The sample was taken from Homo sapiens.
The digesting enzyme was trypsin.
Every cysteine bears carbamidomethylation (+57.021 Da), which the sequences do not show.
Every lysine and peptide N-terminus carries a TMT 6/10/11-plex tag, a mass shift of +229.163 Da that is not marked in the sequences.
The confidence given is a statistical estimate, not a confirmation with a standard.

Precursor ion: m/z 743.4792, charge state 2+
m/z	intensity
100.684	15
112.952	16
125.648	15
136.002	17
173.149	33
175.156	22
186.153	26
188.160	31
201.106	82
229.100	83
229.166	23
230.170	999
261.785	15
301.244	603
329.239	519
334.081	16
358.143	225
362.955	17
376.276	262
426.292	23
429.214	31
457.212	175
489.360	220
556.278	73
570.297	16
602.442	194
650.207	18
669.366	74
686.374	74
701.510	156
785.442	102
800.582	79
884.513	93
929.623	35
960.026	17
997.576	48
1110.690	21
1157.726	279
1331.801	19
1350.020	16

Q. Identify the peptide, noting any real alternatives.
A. VPMEVVLLK (high, 99%)

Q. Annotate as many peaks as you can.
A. 201.106 (internal-PM-CO) | 229.100 (internal-PM) | 230.170 (cleaved tag) | 301.244 (a1) | 329.239 (b1) | 358.143 (internal-PME) | 376.276 (y1) | 426.292 (b2) | 457.212 (internal-PMEV) | 489.360 (y2) | 556.278 (internal-PMEVV) | 602.442 (y3) | 669.366 (internal-PMEVVL) | 686.374 (b4) | 701.510 (y4) | 785.442 (b5) | 800.582 (y5) | 884.513 (b6) | 929.623 (y6) | 1110.690 (b8) | 1157.726 (y8)

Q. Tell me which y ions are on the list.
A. y1, y2, y3, y4, y5, y6 and y8.

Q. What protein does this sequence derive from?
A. Serine/threonine-protein kinase pim-1 (PIM1, P11309), residues 86 to 94.

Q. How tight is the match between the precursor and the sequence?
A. The deviation from the calculated m/z of 743.4776 is +2.2 ppm.

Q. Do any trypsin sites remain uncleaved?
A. Zero.